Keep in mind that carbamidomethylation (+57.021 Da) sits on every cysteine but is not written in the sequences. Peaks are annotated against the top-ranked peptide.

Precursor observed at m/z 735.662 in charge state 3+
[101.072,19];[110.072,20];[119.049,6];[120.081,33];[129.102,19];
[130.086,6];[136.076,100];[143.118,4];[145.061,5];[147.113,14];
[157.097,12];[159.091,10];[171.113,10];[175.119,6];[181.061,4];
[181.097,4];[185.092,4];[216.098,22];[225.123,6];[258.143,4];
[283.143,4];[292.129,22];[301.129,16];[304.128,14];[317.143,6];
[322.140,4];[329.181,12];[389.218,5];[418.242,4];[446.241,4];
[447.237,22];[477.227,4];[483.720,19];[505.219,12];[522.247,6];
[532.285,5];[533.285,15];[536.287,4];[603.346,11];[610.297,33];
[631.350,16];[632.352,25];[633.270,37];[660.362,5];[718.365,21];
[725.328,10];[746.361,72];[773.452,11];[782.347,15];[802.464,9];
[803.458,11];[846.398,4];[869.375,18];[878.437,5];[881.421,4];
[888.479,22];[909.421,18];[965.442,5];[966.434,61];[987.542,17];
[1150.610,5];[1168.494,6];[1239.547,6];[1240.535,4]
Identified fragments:
136.076: Imm-Y
746.361: b6+
966.434: y9+
633.270: b5+
120.081: Imm-F
610.297: y5+
216.098: internal QS
447.237: y4+
292.129: internal YQ
718.365: a6+
110.072: Imm-H
129.102: y1-H2O+
101.072: Imm-Q
483.720: y9++
909.421: b7+
869.375: y8+
301.129: b2+
782.347: y7+
147.113: y1+
157.097: internal PS-CO
505.219: b4+
725.328: y6+
159.091: Imm-W
317.143: b5++
1239.547: b10+
1168.494: y11+
130.086: y1-NH3+
145.061: internal SG
389.218: internal FQL
477.227: a4+
185.092: internal PS
446.241: internal GFQL
Likeliest peptide: HYGFQLYQSDPSGN[+0.9840]YGGWK (near certain, 99%)
Modified residues: deamidation on N14 | Molecular formula: C102H133N25O31 | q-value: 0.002 | Source protein: Proteasome subunit alpha type-4 (PSMA4, P25789) | Protein positions: 142-160 | Taxon: Homo sapiens

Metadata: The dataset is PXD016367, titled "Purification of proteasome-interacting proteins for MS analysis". Organism: Homo sapiens. Conditions of this sample: strain: HCT116; material: cells; genotype: PSMD6-EGFP-3xFLAG knock-in (homozygous); treatment: formaldehyde cross-linking 0.2%; extract: anti-FLAG pull-down, FLAG peptide elution. The peptides result from digestion with trypsin. Spectra were recorded on Q Exactive using HCD fragmentation.